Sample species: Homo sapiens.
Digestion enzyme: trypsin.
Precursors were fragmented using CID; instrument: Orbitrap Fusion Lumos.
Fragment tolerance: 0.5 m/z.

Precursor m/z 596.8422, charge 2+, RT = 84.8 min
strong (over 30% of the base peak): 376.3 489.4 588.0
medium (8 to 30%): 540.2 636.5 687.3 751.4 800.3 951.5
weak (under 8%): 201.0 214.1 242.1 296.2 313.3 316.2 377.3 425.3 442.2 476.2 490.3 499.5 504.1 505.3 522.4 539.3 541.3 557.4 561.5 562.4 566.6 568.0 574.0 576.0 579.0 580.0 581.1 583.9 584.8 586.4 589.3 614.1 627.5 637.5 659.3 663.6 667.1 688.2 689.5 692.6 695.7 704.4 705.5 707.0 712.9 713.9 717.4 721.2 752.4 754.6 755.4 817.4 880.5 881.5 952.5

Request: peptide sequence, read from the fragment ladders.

Precursor at m/z 596.8422 and 2+, hence neutral mass 1191.670 Da.

Stepping through the y ions from the C-terminus, beginning from water plus a proton (19.018):
y1 376.3: +357.3 = K(+229.16)
y2 489.4: +113.1 = L/I
y3 636.5: +147.1 = F
y4 751.4: +114.9 = D
y5 880.5: +129.1 = E
y6 951.5: +71.0 = A
Delta (MH+ - last y): 241.2 = a gap, perhaps L/I + Q

b series, reading in from the N-terminus, initial value a proton (1.007):
b2 242.1: +241.1 = a gap, perhaps L/I + Q
b3 313.3: +71.2 = A
b4 442.2: +128.9 = E
b5 557.4: +115.2 = D
b6 704.4: +147.0 = F
b7 817.4: +113.0 = L/I
Difference between MH+ less water and the last b ion: 357.3 = K(+229.16)

Result: <gap 241.1>AEDFLK(tmt), incomplete where a mass is shown. L is written for L/I.

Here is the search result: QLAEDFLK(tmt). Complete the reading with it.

Gap 241.1 -> QL (241.143)
The whole peptide comes to 1191.670 Da, against 1191.670 measured.

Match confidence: 99%
Peaks accounted for: 214.1 is a2+; 242.1 is b2+; 296.2 is b3-NH3+; 313.3 is b3+; 376.3 is y1+; 377.3 is y1+ isotope; 425.3 is b4-NH3+; 442.2 is b4+; 489.4 is y2+; 490.3 is y2+ isotope; 539.3 is b5-H2O+; 540.2 is b5-NH3+; 541.3 is b5-NH3+ isotope; 557.4 is b5+; 588.0 is p-H2O++; 636.5 is y3+; 637.5 is y3+ isotope; 687.3 is b6-NH3+; 688.2 is b6-NH3+ isotope; 704.4 is b6+; 705.5 is b6+ isotope; 751.4 is y4+; 752.4 is y4+ isotope; 800.3 is b7-NH3+; 817.4 is b7+; 880.5 is y5+; 881.5 is y5+ isotope; 951.5 is y6+; 952.5 is y6+ isotope